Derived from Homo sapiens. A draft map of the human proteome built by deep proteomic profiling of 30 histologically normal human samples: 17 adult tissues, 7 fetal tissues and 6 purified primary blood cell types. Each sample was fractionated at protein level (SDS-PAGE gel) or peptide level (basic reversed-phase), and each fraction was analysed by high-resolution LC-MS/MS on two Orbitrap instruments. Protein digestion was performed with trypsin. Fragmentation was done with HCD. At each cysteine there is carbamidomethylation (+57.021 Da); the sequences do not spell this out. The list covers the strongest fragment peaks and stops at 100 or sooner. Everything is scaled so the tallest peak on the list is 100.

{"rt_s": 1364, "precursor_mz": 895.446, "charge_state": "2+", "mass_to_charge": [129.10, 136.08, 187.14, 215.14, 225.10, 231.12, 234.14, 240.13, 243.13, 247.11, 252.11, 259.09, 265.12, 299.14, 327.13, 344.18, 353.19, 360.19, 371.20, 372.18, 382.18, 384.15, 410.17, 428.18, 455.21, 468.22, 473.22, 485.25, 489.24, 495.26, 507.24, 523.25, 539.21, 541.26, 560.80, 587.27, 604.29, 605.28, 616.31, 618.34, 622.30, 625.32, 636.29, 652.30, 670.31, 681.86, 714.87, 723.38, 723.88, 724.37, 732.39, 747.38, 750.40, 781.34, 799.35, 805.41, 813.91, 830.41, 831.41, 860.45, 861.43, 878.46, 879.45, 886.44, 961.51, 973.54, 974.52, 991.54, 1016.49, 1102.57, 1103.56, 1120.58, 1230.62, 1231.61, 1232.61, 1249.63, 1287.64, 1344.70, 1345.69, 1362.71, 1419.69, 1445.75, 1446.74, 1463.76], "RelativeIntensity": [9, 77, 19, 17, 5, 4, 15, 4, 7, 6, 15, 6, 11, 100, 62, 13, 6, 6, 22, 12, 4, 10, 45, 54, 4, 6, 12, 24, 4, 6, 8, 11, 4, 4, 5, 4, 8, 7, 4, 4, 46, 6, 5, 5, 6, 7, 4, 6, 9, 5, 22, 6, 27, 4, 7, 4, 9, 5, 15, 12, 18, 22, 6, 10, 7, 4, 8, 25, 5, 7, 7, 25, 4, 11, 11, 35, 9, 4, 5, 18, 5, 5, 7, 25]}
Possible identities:
1. YYTLEEIQKHNHSK: 99%
Calculated monoisotopic mass: 1788.8795 Da | Share of listed intensity explained: 90% | Backbone bonds with an ion: 12 of 13 | Protein match: Cytochrome b5 (CYB5A, P00167) | Neutral mass: 1788.877 Da | Order taken from the database: S13-K14
Fragment matches: 299.14 a2; 136.08 immonium Y; 327.13 b2; 428.18 b3; 622.30 y5; 410.17 b3-H2O; 1249.63 y10; 750.40 y6; 1120.58 y9; 991.54 y8; 1463.76 y12; 485.25 y4; 732.39 y12^2; 878.46 y7; 371.20 y3; 187.14 int(TL-CO); 1362.71 y11; 861.43 y7-NH3; 215.14 int(TL); 234.14 y2; 252.11 int(HN); 344.18 int(TLE); 372.18 int(LEE); 860.45 y7-H2O; 473.22 int(TLEE); 523.25 b4-H2O; 1232.61 y10-NH3; 1231.61 y10-H2O; 265.12 int(YT); 886.44 p-H2O^2; 723.88 y12-NH3^2; 1287.64 b10-H2O; 813.91 y13^2; 129.10 y1-H2O; 604.29 y5-H2O; 974.52 y8-NH3; 507.24 int(YTLE); 799.35 b6; 243.13 int(LE); 1102.57 y9-H2O; 1446.74 y12-NH3; 681.86 y11^2; 605.28 y5-NH3; 1103.56 y9-NH3; 259.09 int(EE); 353.19 y3-H2O; 247.11 int(YT-H2O); 468.22 y4-NH3; 625.32 y10^2; 723.38 y12-H2O^2; 670.31 b5; 652.30 b5-H2O; 560.80 y9^2; 1419.69 b11; 1445.75 y12-H2O; 225.10 int(HS); 1345.69 y11-NH3; 541.26 b4; 1344.70 y11-H2O; 973.54 y8-H2O; 805.41 y13-NH3^2; 616.31 y10-H2O^2; 781.34 b6-H2O